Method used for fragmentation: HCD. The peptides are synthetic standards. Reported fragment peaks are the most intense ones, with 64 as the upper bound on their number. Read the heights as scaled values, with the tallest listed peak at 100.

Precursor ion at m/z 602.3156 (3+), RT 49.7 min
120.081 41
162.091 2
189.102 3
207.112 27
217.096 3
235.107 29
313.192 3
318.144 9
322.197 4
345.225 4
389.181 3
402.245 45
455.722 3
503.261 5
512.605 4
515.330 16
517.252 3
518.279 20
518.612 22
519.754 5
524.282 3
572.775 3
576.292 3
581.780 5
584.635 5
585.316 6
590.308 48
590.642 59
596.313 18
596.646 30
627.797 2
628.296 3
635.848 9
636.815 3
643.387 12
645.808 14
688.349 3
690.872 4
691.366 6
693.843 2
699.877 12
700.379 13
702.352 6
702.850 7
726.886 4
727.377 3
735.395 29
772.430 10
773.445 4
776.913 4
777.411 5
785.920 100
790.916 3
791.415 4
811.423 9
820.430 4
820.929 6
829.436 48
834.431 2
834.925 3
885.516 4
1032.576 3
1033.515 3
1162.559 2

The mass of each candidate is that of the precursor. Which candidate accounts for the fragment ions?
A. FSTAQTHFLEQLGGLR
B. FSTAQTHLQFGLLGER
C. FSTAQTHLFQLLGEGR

Best fit: A

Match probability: 99%
Annotation: y3 +GLR = 345.225, y4 +G = 402.245, y5 +L = 515.330, y6 +Q = 643.387, y6^2 = 322.197, y7 +E = 772.430, y8 +L = 885.516, y9 +F = 1032.576, y11^2 +TH = 635.848, y12^2 +Q = 699.877, y13^2 +A = 735.395, y14^2 +T = 785.920, y14^3 = 524.282, y15^2 +S = 829.436, b2 +FS = 235.107, b9 = 1033.515, b10 +E = 1162.559, b10^2 = 581.780, b11^2 +Q = 645.808, b12^2 +L = 702.352, y12-H2O^2 = 690.872, y12-NH3^2 = 691.366, y13-NH3^2 = 726.886, y14-H2O^2 = 776.913, y14-NH3^2 = 777.411, y15-H2O^2 = 820.430, y15-NH3^2 = 820.929, b2-H2O = 217.096, b3-H2O = 318.144, b4-H2O = 389.181, b10-H2O^2 = 572.775, b12-NH3^2 = 693.843, a2 = 207.112, prec-H2O^3 = 596.313, prec-NH3^3 = 596.646, Imm-F = 120.081, y12^2 isotope = 700.379, b12^2 isotope = 702.850